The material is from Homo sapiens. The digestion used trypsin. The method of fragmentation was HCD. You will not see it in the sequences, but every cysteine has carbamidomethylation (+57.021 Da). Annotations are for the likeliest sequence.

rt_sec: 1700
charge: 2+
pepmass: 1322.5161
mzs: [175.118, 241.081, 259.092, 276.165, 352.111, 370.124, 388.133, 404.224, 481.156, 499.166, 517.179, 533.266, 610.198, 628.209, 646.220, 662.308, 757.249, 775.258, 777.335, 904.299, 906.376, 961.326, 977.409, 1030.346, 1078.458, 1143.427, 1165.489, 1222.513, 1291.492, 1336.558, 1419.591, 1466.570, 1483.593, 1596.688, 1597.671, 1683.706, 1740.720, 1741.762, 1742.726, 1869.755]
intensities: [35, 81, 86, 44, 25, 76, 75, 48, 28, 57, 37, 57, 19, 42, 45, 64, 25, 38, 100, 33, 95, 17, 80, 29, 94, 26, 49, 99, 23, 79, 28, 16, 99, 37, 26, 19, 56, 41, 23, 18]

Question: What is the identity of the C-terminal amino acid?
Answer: Arginine, written R.

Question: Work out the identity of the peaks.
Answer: 777.335: y6, 1483.593: y13, 1222.513: y11, 906.376: y7, 1078.458: y9, 259.092: b2, 241.081: b2-H2O, 977.409: y8, 1336.558: y12, 370.124: b3-H2O, 388.133: b3, 662.308: y5, 499.166: b4-H2O, 533.266: y4, 1740.720: y16, 1165.489: y10, 404.224: y3, 646.220: b5, 276.165: y2, 628.209: b5-H2O, 775.258: b6, 517.179: b4, 1596.688: y14, 175.118: y1, 904.299: b7, 1030.346: b9-H2O, 1419.591: y13-CH4SO, 1143.427: b10-H2O, 757.249: b6-H2O, 1683.706: y15, 1869.755: y17, 961.326: b8, 1466.570: y13-NH3

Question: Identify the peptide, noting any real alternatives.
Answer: EEEEEEEGSIM[Oxidation]NGSTAEDEEQTR
Certainty: 0.99